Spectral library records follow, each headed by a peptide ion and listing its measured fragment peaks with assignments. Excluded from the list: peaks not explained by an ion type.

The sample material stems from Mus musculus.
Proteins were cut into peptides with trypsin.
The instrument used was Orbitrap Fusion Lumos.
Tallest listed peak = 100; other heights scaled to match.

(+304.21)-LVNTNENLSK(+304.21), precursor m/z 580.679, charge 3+
102.0552|14 = immonium E
188.1026|4 = internal NT-CO
198.0881|12 = internal NT-H2O
200.1412|7 = internal NL-CO
216.0992|12 = internal NT
226.0829|13 = internal NE-H2O
228.1341|3 = internal NL
244.0940|11 = internal NE
305.2152|27 = whole tag
390.3058|16 = a1+
418.3002|83 = b1+
451.3221|62 = y1+
489.3729|8 = a2+
517.3690|81 = b2+
520.3419|3 = y2-H2O+
538.3541|100 = y2+
603.4155|6 = a3+
631.4119|76 = b3+
651.4387|20 = y3+
704.4636|5 = a4+
714.4476|12 = b4-H2O+
732.4573|25 = b4+
748.4587|4 = y4-NH3+
765.4799|6 = y4+
828.4946|3 = b5-H2O+
846.5026|14 = b5+
975.5477|8 = b6+
1089.5905|5 = b7+
Confidence: 0.99

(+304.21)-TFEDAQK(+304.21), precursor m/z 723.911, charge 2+
305.2148|42 = whole tag
378.2729|14 = a1+
406.2651|33 = b1+
451.3242|57 = y1+
525.3411|9 = a2+
553.3381|16 = b2+
579.3797|23 = y2+
650.4180|47 = y3+
654.3855|15 = a3+
682.3784|24 = b3+
765.4443|22 = y4+
797.4044|100 = b4+
868.4412|24 = b5+
894.4966|13 = y5+
978.4951|9 = b6-H2O+
996.4938|25 = b6+
1041.5709|17 = y6+
Confidence: 0.99

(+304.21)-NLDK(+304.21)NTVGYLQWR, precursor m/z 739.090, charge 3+
136.0762|51 = immonium Y
158.0935|24 = y1-NH3+
159.0929|34 = immonium W
175.1201|80 = y1+
305.2157|100 = whole tag
419.2588|17 = b1+
489.2633|16 = y3+
647.3742|36 = b3+
784.9410|15 = y10++
822.4357|42 = y6+
921.5036|18 = y7+
1022.5513|34 = y8+
1136.5963|22 = y9+
Confidence: 0.99